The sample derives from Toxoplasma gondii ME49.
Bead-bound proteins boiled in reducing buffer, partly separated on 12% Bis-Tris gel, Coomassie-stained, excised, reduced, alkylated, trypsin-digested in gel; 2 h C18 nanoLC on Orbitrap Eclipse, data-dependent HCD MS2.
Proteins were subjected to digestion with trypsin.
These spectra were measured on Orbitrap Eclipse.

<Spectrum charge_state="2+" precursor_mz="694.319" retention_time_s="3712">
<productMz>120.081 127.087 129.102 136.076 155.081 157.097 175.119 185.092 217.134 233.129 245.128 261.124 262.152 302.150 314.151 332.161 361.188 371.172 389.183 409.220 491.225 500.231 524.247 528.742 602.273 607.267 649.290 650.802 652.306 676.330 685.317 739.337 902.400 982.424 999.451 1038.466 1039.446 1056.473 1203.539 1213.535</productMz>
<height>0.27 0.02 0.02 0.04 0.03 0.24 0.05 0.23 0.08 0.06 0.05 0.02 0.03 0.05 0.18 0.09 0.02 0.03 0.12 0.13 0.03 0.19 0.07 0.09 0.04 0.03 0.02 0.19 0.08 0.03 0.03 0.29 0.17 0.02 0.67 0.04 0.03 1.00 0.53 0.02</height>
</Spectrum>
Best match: SPFGPYSQDFSR (99%)
Formula: C63H86N16O20; Monoisotopic mass: 1386.6204 Da; Matched intensity: 98%; Backbone bonds with an ion: 11 of 11; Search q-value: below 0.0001; Taxon: Toxoplasma gondii; Stretches of unproven order: none
Identified fragments: F immonium (120.081); internal-GP-CO (127.087); Y immonium (136.076); internal-GP (155.081); a2 (157.097); y1 (175.119); b2 (185.092); internal-PF-CO (217.134); internal-PY-CO (233.129); internal-PF (245.128); internal-PY (261.124); y2 (262.152); internal-PFG (302.150); b3-H2O (314.151); b3 (332.161); a4 (361.188); b4-H2O (371.172); b4 (389.183); y3 (409.220); y8-H2O++ (491.225); y8++ (500.231); y4 (524.247); y9++ (528.742); y10++ (602.273); y11++ (650.802); y5 (652.306); prec-H2O++ (685.317); y6 (739.337); y7 (902.400); y8-NH3 (982.424); y8 (999.451); y9-H2O (1038.466); y9-NH3 (1039.446); y9 (1056.473); y10 (1203.539)